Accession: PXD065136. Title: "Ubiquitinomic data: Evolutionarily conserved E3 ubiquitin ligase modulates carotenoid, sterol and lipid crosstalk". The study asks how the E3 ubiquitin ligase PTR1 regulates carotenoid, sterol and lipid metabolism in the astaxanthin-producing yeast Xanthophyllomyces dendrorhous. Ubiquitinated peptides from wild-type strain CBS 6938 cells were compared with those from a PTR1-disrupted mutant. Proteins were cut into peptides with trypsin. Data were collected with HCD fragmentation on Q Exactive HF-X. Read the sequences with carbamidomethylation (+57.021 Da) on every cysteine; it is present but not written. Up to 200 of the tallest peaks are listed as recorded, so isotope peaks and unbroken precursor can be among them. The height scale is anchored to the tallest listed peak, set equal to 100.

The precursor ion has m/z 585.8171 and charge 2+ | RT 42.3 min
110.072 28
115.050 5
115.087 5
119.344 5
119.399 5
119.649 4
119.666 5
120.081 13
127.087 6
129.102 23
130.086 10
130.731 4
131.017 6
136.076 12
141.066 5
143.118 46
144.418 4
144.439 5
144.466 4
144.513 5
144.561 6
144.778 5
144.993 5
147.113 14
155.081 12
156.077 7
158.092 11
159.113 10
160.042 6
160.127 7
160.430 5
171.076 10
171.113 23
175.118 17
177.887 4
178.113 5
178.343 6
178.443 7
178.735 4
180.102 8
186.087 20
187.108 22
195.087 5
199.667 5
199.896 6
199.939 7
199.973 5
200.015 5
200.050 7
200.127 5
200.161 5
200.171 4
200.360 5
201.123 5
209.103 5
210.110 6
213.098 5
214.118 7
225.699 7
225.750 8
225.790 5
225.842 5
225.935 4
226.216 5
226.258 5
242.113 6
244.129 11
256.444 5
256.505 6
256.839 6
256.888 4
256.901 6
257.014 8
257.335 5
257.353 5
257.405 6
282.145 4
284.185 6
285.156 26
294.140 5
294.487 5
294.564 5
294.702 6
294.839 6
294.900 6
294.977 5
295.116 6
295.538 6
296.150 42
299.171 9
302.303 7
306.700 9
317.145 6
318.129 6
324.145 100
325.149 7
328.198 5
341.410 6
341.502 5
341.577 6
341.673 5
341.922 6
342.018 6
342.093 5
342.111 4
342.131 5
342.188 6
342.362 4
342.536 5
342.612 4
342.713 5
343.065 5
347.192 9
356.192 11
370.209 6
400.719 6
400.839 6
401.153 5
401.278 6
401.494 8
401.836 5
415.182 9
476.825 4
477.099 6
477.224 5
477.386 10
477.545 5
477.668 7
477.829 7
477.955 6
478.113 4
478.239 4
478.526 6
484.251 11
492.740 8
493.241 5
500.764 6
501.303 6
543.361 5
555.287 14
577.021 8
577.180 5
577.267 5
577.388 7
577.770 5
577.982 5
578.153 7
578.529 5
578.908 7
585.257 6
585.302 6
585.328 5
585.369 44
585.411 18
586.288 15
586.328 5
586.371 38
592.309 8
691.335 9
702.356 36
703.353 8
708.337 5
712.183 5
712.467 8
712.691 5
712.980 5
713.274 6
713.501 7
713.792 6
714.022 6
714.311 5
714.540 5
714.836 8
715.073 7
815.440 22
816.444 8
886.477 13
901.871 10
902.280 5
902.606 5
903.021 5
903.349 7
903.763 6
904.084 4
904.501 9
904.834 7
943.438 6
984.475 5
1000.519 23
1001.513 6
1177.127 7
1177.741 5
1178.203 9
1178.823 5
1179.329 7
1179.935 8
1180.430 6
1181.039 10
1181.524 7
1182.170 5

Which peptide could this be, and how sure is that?
AVNALFAHAEK [99%]

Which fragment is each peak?
147.113 = y1+ | 347.192 = y3+ | 484.251 = y4+ | 555.287 = y5+ | 702.356 = y6+ | 815.440 = y7+ | 886.477 = y8+ | 1000.519 = y9+ | 500.764 = y9++ | 171.113 = b2+ | 285.156 = b3+ | 356.192 = b4+ | 129.102 = y1-H2O+ | 130.086 = y1-NH3+ | 143.118 = a2+ | 328.198 = a4+ | 299.171 = NAL internal | 110.072 = immonium H | 120.081 = immonium F | 703.353 = y6+ 13C | 816.444 = y7+ 13C